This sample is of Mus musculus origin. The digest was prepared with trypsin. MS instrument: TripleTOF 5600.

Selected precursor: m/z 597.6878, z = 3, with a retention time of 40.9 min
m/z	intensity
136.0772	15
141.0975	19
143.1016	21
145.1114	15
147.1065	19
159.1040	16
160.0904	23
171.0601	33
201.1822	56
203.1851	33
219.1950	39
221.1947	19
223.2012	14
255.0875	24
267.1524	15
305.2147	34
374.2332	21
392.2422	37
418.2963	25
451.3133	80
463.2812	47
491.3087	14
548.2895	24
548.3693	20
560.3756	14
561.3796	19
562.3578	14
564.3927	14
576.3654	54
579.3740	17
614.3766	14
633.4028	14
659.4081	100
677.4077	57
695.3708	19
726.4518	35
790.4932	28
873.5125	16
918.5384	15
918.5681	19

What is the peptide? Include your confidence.
[iTRAQ8plex]-SALTIQFFQK[iTRAQ8plex] [99%]

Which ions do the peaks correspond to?
y1 = 451.3133, y2 = 579.3740, y3 = 726.4518, y4 = 873.5125, b1 = 392.2422, b2 = 463.2812, b3 = 576.3654, b4 = 677.4077, b5 = 790.4932, b6 = 918.5681, y2-NH3 = 562.3578, b4-H2O = 659.4081, a3 = 548.3693

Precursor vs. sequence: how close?
Theory gives m/z 597.6923; the error is then -7.6 ppm.

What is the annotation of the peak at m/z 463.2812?
m/z 463.2812 is due to b2, that is, the first 2 residues (SA), charge 1+.

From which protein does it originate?
Ras-related protein M-Ras (Mras, O08989), residues 27 to 36.